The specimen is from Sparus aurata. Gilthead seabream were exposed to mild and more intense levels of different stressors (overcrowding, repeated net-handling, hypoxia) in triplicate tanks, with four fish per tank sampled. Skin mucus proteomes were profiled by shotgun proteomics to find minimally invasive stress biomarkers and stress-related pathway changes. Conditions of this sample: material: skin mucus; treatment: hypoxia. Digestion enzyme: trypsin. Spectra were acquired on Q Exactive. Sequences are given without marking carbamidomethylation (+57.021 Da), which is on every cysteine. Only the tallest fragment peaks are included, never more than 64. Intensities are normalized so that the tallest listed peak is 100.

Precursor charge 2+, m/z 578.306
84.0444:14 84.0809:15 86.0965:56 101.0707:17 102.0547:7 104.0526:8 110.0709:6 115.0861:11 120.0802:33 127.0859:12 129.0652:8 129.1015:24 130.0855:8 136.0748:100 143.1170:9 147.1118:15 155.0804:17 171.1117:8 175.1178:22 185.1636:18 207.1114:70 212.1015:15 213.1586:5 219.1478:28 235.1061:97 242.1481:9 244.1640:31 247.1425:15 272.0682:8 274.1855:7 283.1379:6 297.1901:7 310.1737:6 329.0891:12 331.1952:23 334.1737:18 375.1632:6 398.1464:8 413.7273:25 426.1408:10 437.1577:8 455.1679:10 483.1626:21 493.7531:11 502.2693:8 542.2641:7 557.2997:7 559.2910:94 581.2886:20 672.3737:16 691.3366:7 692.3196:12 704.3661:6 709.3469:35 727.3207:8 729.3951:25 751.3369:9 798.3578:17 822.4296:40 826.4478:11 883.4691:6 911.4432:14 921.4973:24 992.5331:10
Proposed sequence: YAVIQSYSPK (prob. 99%)
Formula: C54H82N12O16; Bonds covered: 8 of 9; Order not shown by the fragments: S6-Y7
What each peak is: 147.1118 = y1; 244.1640 = y2; 331.1952 = y3; 581.2886 = y5; 709.3469 = y6; 822.4296 = y7; 921.4973 = y8; 992.5331 = y9; 235.1061 = b2; 334.1737 = b3; 129.1015 = y1-H2O; 130.0855 = y1-NH3; 691.3366 = y6-H2O; 692.3196 = y6-NH3; 557.2997 = b5-H2O; 207.1114 = a2; 143.1170 = int. AV-CO; 171.1117 = int. AV; 185.1636 = int. VI-CO; 213.1586 = int. VI; 242.1481 = int. IQ; 84.0444 = immonium Q-NH3; 84.0809 = immonium K-NH3; 86.0965 = immonium L/I; 101.0707 = immonium Q; 136.0748 = immonium Y